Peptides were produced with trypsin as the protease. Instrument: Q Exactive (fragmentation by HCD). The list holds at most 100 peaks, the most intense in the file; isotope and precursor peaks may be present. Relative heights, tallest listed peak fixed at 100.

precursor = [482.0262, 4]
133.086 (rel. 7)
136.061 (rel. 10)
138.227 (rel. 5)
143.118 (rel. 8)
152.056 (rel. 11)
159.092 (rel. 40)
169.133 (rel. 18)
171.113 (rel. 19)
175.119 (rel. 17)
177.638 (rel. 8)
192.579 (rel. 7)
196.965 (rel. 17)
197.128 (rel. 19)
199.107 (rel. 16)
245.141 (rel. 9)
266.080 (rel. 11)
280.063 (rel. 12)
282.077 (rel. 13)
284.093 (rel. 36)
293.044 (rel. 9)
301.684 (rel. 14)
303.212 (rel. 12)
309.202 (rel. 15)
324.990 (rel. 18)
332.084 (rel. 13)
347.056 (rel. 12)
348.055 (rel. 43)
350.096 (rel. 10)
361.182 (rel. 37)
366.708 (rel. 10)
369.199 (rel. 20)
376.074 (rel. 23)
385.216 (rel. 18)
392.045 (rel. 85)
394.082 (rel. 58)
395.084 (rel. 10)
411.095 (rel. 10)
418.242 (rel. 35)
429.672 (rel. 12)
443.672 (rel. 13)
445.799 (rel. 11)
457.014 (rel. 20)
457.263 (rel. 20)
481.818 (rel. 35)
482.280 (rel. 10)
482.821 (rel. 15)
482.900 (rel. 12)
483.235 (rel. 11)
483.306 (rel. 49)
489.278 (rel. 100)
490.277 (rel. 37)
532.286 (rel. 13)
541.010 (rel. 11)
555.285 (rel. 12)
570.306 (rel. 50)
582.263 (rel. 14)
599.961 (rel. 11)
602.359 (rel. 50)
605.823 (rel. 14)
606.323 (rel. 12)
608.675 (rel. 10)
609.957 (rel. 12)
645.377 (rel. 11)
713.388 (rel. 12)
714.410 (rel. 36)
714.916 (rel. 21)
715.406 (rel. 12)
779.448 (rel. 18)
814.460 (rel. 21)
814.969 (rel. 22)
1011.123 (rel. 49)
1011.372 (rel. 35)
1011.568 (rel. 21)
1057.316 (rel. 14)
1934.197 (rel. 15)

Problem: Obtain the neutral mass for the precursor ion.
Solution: 1924.076 Da, the result of (m/z minus 1.00728) times 4.

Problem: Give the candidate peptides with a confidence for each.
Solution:
#1 TPVAEVATRVDALIADRK (0.99)

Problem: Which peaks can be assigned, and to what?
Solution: 171.113 a2, 199.107 b2, 245.141 y4++, 301.684 y5++, 303.212 y2, 418.242 y3, 489.278 y4, 490.277 y4 M+1, 570.306 b11++, 602.359 y5, 605.823 b12++, 606.323 b12++ M+1, 608.675 y17+++, 714.410 y13++, 714.916 y13++ M+1, 814.460 y15++, 814.969 y15++ M+1

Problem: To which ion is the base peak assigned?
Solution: That peak, m/z 489.278, is y4: the last 4 residues (ADRK), charge 1+.